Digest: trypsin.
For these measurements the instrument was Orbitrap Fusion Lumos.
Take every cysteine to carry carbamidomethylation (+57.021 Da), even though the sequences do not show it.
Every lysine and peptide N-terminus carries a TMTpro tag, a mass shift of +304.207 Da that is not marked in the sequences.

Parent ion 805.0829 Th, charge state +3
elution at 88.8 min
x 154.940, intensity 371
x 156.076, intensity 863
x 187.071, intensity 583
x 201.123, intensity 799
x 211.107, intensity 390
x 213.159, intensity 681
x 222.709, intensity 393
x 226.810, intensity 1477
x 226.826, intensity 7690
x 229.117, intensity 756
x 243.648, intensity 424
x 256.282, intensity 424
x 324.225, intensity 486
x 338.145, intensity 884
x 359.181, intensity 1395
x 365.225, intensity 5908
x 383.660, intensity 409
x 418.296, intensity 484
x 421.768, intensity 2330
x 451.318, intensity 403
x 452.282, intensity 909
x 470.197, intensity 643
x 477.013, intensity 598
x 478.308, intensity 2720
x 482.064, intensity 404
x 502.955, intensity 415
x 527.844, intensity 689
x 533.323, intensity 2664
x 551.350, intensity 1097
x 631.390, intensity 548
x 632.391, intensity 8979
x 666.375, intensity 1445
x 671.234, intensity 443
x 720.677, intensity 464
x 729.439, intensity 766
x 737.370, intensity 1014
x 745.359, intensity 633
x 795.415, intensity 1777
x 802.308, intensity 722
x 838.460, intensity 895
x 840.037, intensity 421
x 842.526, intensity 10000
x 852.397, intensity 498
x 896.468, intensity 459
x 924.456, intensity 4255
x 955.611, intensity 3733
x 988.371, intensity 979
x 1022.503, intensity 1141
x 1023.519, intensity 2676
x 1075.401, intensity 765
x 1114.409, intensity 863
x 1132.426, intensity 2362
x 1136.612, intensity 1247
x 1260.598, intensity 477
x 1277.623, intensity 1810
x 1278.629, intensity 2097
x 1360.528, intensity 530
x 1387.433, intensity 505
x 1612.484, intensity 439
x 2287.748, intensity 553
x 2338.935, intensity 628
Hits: {"FVDEEVLPGTGLDAAAFW[Oxidation]R": "70%"}
Ions assigned: 737.37 -> y6+, 852.40 -> y7+, 1022.50 -> y9+, 1277.62 -> y12+, 452.28 -> b1+, 551.35 -> b2+, 666.38 -> b3+, 795.42 -> b4+, 924.46 -> b5+, 1023.52 -> b6+, 1136.61 -> b7+, 359.18 -> y2-H2O+, 1260.60 -> y12-NH3+, 896.47 -> a5+, 1278.63 -> y12+ isotope